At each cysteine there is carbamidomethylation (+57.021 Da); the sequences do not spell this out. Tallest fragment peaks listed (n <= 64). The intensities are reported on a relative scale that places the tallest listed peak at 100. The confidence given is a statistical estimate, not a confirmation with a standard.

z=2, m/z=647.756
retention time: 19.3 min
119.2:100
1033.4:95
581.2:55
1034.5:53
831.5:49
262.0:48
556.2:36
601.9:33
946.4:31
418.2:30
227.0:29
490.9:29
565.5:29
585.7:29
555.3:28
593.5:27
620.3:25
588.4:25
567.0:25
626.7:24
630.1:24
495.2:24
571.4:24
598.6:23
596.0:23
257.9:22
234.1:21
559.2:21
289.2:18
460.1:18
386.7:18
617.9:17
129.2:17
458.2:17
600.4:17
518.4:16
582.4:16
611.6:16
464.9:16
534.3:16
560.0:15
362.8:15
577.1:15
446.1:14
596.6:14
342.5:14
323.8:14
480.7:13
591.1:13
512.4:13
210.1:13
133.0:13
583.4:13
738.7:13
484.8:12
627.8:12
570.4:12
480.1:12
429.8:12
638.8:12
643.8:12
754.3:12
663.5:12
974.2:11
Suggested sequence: TCSDSYYENR
Confidence in the match: confident, 99%
Formula: C52H75N15O22S; Theoretical neutral mass: 1293.4932 Da; Matched intensity: 29%; Bonds covered: 6 of 9; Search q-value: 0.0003; From protein: UvrABC system protein C (uvrC, A0AAX3WAI0); Residues: 196-205; Taxon: Methylorubrum extorquens; Observed mass: 1293.497 Da; Order not shown by the fragments: T1-C2, S5-Y6, N9-R10
Annotation:
- a2, 234.1
- b2, 262.0
- y2, 289.2
- y3, 418.2
- b4-H2O, 446.1
- y4, 581.2
- parent-H2O^2, 638.8
- y6, 831.5
- y7, 946.4
- y8, 1033.4
- y8 isotope, 1034.5

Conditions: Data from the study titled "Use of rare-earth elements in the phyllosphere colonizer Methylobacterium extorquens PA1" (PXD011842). The sample comes from Methylorubrum extorquens PA1. The sample: strain: PA1; material: bacterial cells. The peptides result from digestion with trypsin. Acquisition: HCD on Orbitrap Fusion. Low-resolution MS/MS; allow 0.5 m/z on fragment masses.